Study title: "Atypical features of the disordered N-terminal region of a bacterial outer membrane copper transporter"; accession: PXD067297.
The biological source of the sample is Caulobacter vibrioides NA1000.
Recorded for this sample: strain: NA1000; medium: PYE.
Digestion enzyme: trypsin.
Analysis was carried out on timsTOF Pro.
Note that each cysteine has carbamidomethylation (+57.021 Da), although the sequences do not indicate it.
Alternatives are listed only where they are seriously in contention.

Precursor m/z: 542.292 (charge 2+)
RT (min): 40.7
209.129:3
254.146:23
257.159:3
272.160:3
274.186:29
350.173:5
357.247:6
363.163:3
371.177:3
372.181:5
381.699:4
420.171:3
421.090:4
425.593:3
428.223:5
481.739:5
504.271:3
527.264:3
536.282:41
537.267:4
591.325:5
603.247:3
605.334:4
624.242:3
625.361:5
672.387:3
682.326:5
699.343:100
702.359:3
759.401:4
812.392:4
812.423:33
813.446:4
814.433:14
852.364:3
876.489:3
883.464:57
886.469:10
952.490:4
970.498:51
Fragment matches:
  699.343 y5
  883.464 y7
  970.498 y8
  536.282 y4
  812.423 y6
  274.186 y2
  254.146 b3-H2O
  350.173 y5^2
  372.181 y3-NH3
  682.326 y5-NH3
  952.490 y8-H2O
  272.160 b3
  257.159 y2-NH3
Best hit: LSALYFDVR
Est. probability: 99%
Other candidates: none
Calculated mass: 1082.5760 Da
Bond coverage: 6 of 8
Source protein: Isoleucine--tRNA ligase (ileS, Q9AAA5)
Species: Caulobacter vibrioides
Peptide ends: one end was not made by the enzyme